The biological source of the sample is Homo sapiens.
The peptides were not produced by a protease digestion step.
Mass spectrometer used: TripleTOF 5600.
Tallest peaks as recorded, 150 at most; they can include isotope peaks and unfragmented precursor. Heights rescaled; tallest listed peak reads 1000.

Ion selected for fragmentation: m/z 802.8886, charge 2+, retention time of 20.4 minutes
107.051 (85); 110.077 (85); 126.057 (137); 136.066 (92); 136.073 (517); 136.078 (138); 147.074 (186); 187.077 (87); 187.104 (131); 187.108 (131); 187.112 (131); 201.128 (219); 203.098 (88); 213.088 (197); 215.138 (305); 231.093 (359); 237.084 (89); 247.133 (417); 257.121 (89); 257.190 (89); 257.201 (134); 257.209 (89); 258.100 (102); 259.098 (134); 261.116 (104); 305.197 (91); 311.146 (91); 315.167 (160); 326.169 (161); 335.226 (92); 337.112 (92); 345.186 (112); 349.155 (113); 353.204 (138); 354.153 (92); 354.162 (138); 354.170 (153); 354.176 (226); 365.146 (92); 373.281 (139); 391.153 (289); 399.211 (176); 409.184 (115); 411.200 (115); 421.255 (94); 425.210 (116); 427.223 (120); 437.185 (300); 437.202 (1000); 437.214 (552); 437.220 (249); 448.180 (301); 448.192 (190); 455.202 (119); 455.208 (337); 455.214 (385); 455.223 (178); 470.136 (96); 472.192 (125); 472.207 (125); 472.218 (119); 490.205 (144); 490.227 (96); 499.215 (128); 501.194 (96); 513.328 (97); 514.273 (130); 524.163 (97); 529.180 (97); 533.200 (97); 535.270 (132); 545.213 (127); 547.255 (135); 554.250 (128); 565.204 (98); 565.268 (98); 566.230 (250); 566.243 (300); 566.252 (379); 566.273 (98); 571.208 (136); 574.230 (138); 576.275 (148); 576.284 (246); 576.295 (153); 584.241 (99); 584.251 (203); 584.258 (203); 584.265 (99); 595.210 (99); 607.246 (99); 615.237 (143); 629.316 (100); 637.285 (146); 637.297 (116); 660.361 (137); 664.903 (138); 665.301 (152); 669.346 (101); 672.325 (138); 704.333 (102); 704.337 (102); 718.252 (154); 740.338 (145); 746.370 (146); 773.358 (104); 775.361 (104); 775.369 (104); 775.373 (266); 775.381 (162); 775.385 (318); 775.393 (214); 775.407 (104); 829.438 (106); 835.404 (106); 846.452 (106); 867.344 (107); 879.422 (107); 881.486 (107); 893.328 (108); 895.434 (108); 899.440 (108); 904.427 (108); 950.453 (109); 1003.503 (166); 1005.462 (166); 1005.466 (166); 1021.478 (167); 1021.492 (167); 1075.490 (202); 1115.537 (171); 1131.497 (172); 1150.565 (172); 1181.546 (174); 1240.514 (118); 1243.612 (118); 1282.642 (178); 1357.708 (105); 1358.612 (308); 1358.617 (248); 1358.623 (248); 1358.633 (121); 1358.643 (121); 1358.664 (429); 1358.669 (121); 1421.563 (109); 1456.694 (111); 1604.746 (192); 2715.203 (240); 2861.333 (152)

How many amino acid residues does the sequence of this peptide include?
A total of 14 residues.

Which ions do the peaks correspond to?
247.133 y2+ +VE, 490.205 y4+ +QD, 637.285 y5+ +F, 950.453 y8+ +QKG, 1021.492 y9+ +A, 1150.565 y10+ +E, 354.162 b3+ +[-17.0265]-QEL, 455.214 b4+ +T, 584.258 b5+ +E, 1115.537 b10+, 1243.612 b11+ +Q, 1358.623 b12+ +D, 472.207 y4-H2O+, 1003.503 y9-H2O+, 437.202 b4-H2O+, 566.243 b5-H2O+, 213.088 a2+, 326.169 a3+, 427.223 a4+, 1604.746 precursor+, 448.180 int(GFQD), 490.227 int(FQDV)

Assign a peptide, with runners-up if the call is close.
[-17.0265]-QELTEAQKGFQDVE
Match probability: 99%

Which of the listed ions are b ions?
b3, b4, b5, b10, b11 and b12.